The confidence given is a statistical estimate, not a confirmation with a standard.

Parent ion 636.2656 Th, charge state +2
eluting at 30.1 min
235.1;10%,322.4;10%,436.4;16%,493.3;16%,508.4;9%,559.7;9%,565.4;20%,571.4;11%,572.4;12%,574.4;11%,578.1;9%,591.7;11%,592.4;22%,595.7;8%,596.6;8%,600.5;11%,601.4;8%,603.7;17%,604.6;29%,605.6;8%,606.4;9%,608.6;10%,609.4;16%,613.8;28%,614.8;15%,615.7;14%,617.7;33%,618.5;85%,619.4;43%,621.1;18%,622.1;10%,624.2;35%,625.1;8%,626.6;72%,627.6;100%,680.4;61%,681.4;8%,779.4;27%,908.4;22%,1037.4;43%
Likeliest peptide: SM(ox)EEVDENFR (0.99)
PTMs: oxidation on M2
Molecular formula: C51H78N14O22S
Error: +2.4 ppm
Explained intensity: 39%
Bonds covered: 7 of 9
Assigned peaks: b2 (235.1); y2 (322.4); y3 (436.4); b4 (493.3); y4 (565.4); b5 (592.4); parent-H2O²⁺ (627.6); y5 (680.4); y5 iso1 (681.4); y6 (779.4); y7 (908.4); y8 (1037.4)

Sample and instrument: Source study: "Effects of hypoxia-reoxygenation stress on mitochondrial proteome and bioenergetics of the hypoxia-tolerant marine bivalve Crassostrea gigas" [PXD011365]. The specimen is from Magallana gigas. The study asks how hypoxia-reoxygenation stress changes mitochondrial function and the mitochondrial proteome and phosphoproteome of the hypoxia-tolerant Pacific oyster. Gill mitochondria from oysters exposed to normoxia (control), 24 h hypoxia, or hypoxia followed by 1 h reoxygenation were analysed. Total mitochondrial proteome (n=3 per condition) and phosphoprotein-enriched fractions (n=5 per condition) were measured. Conditions of this sample: material: gill mitochondria. Digestion enzyme: trypsin. Fragmentation type: CID. The fragment scans are low resolution (about ±0.5 m/z).